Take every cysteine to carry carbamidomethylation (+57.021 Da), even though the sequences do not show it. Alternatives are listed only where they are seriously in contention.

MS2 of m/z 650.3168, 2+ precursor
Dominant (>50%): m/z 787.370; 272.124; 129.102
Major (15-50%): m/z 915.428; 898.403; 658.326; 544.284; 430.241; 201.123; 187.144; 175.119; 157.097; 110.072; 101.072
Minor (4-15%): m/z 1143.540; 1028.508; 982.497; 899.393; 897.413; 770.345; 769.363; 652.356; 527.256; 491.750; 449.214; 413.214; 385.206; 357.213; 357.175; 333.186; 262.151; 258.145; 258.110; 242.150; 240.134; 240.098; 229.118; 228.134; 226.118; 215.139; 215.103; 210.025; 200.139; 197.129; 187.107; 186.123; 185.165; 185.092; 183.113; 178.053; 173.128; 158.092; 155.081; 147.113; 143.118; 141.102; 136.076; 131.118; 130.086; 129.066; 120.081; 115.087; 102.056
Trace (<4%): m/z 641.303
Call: GVDLQENNPASR [99%]
Modifications: none
Matched intensity: 76%
Species: Homo sapiens
Precursor neutral mass: 1298.619 Da
Fragment assignments: y1 (175.119), y2 (262.151), y3 (333.186), y4 (430.241), y5 (544.284), y6 (658.326), y7 (787.370), y8 (915.428), y9 (1028.508), y10 (1143.540), b2 (157.097), b3 (272.124), b4 (385.206), y1-NH3 (158.092), y4-NH3 (413.214), y5-NH3 (527.256), y7-H2O (769.363), y7-NH3 (770.345), y8-H2O (897.413), y8-NH3 (898.403), y8-H2O^2 (449.214), a2 (129.102), a4 (357.213), VD-CO internal (187.107), DL-CO internal (201.123), VD internal (215.103), DL internal (229.118), QE-H2O internal (240.098), LQ internal (242.150), QE internal (258.110), DLQ internal (357.175), imm. Q (101.072), imm. E (102.056)

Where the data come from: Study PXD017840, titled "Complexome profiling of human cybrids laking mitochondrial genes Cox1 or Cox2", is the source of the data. This one is from Homo sapiens. Experimental condition: run type: fraction series; strain: 143B osteosarcoma-derived cybrid; genotype: lacking mitochondrial MT-CO1 (Cox1); extract: blue-native gel slice, in-gel tryptic digest; fraction: 37. The proteins had been digested by trypsin. Tandem mass spectra were obtained on Q Exactive by means of HCD fragmentation.